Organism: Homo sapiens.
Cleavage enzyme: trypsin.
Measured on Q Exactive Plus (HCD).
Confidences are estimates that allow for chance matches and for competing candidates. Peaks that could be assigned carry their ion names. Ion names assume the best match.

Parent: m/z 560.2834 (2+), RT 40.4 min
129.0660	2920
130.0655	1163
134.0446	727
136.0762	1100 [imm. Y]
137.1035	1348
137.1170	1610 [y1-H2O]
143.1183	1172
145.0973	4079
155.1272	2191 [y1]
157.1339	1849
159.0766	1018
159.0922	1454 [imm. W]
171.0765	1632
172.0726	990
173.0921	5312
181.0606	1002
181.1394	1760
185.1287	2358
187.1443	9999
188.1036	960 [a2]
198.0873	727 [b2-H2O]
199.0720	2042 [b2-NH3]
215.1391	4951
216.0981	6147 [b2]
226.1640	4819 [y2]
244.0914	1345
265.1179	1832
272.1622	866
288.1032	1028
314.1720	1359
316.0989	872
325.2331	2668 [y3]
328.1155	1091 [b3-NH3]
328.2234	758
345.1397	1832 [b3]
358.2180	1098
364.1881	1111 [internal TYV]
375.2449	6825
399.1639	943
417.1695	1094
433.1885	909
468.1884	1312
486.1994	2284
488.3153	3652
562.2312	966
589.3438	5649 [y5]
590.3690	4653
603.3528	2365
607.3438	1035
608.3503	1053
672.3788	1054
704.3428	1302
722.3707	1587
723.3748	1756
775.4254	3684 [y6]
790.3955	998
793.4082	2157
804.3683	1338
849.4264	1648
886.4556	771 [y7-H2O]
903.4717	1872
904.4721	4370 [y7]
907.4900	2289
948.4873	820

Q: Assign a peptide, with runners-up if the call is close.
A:
1. TNEWTYVAK(+8): 0.99

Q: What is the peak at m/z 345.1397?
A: The peak at m/z 345.1397 is b3: the first 3 residues (TNE), charge 1+.

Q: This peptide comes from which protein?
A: Kelch-like protein 13 (KLHL13, Q9P2N7), residues 465 to 473.

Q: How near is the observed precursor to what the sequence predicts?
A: The m/z should be 560.2817 in theory, so the error is +3.1 ppm.

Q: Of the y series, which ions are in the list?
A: y1, y2, y3, y5, y6 and y7.